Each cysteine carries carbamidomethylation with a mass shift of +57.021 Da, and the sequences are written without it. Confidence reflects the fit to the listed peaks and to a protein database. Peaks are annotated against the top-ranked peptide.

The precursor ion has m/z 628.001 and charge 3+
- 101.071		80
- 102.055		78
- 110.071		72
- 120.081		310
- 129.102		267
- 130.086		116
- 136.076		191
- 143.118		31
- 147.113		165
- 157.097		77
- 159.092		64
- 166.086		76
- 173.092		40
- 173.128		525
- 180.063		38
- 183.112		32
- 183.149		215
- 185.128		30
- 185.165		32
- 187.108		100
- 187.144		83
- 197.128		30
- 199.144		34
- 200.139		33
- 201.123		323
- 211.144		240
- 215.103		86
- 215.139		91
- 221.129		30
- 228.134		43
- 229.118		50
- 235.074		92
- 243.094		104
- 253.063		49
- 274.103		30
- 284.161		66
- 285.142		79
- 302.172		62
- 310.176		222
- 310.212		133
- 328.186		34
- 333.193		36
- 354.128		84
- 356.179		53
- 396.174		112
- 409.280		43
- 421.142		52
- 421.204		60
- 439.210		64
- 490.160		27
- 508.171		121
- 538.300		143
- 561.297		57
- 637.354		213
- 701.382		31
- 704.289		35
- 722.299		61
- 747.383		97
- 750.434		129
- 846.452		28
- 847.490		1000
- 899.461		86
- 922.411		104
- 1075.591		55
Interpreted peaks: 102.06: imm. E, 129.10: y_1-H2O, 130.09: y_1-NH3, 136.08: imm. Y, 147.11: y_1, 173.13: a_2, 183.11: b_2-H2O, 183.15: IP-CO internal, 187.14: TL-CO internal, 197.13: TL-H2O internal, 199.14: VV internal, 201.12: b_2, 211.14: IP internal, 215.14: TL internal, 229.12: DI internal, 235.07: SM(ox) internal, 274.10: SAD internal, 284.16: b_3-H2O, 302.17: b_3, 310.18: y_2, 310.21: PLV internal, 328.19: VVE internal, 409.28: PLVV internal, 421.20: y_3-H2O, 538.30: y_9^2+, 561.30: y_15^3+, 637.35: y_5, 701.38: PLVVEY internal, 750.43: y_6, 847.49: y_7, 922.41: b_9, 1075.59: y_9
Proposed sequence: TVTLSM(ox)SADIPLVVEYK
How sure: 99%
PTMs: oxidation on M6
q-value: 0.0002
Measured neutral mass: 1880.981 Da

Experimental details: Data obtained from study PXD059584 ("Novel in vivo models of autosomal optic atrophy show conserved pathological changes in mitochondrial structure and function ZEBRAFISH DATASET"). In terms of species, the sample is from Danio rerio. Sample details: material: larval heads. Protease used: trypsin. What were the spectra measured on? Q Exactive. Fragments with a clear isotope pattern were recalculated as singly charged ions.